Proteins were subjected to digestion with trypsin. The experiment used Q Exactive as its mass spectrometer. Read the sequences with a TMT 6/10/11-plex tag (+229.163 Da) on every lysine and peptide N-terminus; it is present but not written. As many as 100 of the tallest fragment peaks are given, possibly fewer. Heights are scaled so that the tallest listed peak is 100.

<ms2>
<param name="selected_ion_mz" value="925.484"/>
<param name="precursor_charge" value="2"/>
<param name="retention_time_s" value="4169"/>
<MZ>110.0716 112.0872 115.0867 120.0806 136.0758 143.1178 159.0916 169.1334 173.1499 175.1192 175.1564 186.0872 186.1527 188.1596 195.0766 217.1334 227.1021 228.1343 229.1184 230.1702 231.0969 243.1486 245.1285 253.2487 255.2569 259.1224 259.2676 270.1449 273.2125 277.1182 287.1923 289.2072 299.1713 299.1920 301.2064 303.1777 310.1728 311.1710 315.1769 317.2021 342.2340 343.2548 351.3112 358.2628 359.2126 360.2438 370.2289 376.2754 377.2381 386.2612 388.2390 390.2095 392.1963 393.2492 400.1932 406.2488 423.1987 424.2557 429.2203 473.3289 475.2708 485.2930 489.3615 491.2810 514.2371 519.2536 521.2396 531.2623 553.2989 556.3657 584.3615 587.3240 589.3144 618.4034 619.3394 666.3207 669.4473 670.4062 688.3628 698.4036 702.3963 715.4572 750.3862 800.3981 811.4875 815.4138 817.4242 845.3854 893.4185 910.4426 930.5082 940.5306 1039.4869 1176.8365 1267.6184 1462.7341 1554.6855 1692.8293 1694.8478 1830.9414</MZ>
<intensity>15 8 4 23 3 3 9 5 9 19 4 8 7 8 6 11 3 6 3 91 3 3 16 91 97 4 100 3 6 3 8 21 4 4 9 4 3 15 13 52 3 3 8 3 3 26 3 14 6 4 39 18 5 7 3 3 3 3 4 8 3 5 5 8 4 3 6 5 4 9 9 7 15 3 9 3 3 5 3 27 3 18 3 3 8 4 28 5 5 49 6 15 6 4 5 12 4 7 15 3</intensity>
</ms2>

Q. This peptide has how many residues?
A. Length: 15 residues.

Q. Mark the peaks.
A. y1 +R (175.1192) | y3 +AG (303.1777) | y4 +S (390.2095) | y5 +E (519.2536) | y6 +F (666.3207) | y8 +PF (910.4426) | y9 +E (1039.4869) | y13 (1462.7341) | b1 +S (317.2021) | b2 +A (388.2390) | b3 +P (485.2930) | b4 +V (584.3615) | b5 +N (698.4036) | b6 +L (811.4875) | b7 +E (940.5306) | y8-NH3 (893.4185) | b2-H2O (370.2289) | a1 (289.2072) | a2 (360.2438) | a4 (556.3657) | a5 (670.4062) | internal-PVN (311.1710) | internal-PFF (392.1963) | internal-PVNL (424.2557) | internal-EPFF (521.2396) | internal-PVNLE (553.2989) | immonium R-NH3 (112.0872) | immonium F (120.0806) | tag ion (230.1702)

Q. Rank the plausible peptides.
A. {"SAPVNLEPFFESAGR": "99%"}

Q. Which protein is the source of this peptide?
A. p54 protein (p54, O49927, Pisum sativum), residues 212 to 226.

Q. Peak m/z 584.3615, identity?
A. Peak at m/z 584.3615, assigned b4: the first 4 residues (SAPV), charge 1+.

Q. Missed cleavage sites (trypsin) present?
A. None were missed.

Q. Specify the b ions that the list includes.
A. b1, b2, b3, b4, b5, b6 and b7.